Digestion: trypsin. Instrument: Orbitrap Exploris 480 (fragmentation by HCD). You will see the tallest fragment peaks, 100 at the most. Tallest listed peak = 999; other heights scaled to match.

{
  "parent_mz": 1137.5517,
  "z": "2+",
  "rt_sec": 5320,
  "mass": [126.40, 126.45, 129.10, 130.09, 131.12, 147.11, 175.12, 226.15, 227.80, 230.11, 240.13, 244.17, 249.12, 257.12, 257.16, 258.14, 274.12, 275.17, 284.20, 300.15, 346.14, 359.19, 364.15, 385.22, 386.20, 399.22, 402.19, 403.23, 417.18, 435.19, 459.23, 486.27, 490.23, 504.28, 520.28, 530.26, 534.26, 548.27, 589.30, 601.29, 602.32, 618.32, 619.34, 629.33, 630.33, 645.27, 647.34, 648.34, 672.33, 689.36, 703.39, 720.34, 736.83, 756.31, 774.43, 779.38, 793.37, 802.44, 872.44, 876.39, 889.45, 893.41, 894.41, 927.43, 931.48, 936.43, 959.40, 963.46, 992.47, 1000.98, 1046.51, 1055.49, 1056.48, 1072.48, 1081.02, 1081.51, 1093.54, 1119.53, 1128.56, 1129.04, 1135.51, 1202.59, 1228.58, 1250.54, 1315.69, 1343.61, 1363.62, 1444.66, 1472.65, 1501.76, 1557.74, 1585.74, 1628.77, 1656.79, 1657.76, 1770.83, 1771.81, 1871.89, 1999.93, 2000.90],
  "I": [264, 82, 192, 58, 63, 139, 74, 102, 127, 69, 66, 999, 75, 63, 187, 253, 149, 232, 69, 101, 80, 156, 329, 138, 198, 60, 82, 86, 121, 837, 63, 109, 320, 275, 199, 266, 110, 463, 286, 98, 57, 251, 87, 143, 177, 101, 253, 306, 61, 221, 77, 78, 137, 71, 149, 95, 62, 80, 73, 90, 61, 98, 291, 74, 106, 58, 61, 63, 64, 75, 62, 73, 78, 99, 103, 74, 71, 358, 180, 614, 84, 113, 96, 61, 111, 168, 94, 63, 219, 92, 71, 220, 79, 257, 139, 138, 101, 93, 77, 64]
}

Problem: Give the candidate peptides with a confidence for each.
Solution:
  LC(cam)QENQWLRDELANTQQK: 99%

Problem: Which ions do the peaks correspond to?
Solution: y1 = 147.11; y2 = 275.17; y3 = 403.23; y4 = 504.28; y5 = 618.32; y6 = 689.36; y7 = 802.44; y8 = 931.48; y9 = 1046.51; y10 = 1202.59; y11 = 1315.69; y12 = 1501.76; y14 2+ = 872.44; y16 2+ = 1000.98; y17 2+ = 1081.02; b2 = 274.12; b3 = 402.19; b5 = 645.27; b7 = 959.40; b8 = 1072.48; b9 = 1228.58; b10 = 1343.61; b11 = 1472.65; b11 2+ = 736.83; b12 = 1585.74; b12 2+ = 793.37; b13 = 1656.79; b14 = 1770.83; b15 = 1871.89; b15 2+ = 936.43; b16 = 1999.93; y1-H2O = 129.10; y1-NH3 = 130.09; y2-H2O = 257.16; y2-NH3 = 258.14; y3-H2O = 385.22; y3-NH3 = 386.20; y4-H2O = 486.27; y5-NH3 = 601.29; y6-NH3 = 672.33; y16-NH3 2+ = 992.47; b6-NH3 = 756.31; b15-H2O 2+ = 927.43; b17-H2O 2+ = 1055.49; a11 = 1444.66; a12 = 1557.74; precursor-H2O 2+ = 1128.56; precursor-NH3 2+ = 1129.04

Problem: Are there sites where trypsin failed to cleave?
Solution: Cleavage did not occur after R9; the total is 1.

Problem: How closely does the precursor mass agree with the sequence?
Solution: The m/z should be 1137.5502 in theory, so the error is +1.3 ppm.